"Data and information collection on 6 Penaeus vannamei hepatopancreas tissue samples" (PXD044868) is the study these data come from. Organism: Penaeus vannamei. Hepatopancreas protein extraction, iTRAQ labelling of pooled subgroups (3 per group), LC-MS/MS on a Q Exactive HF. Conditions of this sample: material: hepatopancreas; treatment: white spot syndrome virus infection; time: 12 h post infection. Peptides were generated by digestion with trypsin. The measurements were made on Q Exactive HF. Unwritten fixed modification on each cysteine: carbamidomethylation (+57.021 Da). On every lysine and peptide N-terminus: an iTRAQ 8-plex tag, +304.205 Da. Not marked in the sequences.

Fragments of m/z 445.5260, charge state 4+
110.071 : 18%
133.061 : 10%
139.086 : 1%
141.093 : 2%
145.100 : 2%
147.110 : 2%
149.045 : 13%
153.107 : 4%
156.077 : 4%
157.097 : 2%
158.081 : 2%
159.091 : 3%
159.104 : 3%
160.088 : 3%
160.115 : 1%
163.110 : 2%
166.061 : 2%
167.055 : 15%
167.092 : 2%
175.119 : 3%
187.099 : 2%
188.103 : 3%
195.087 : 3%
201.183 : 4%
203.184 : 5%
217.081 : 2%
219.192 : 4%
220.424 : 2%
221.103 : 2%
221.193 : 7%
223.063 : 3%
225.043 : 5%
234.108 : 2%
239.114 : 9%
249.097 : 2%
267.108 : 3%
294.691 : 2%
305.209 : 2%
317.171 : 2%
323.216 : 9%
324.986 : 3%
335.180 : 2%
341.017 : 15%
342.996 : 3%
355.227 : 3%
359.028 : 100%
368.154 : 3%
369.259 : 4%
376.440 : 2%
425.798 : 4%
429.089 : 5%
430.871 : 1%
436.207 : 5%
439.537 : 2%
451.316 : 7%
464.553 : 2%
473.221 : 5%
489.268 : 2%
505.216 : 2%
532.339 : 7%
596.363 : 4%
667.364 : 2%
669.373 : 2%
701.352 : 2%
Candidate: KLPEDHK (low, 60%) / KLSFEDK (very low, 25%)
Assignments for the first candidate: 110.071 is Imm-H, 294.691 is y2(2+), 305.209 is tag ion, 369.259 is b1(2+), 425.798 is b2(2+), 451.316 is y1, 596.363 is b5(2+)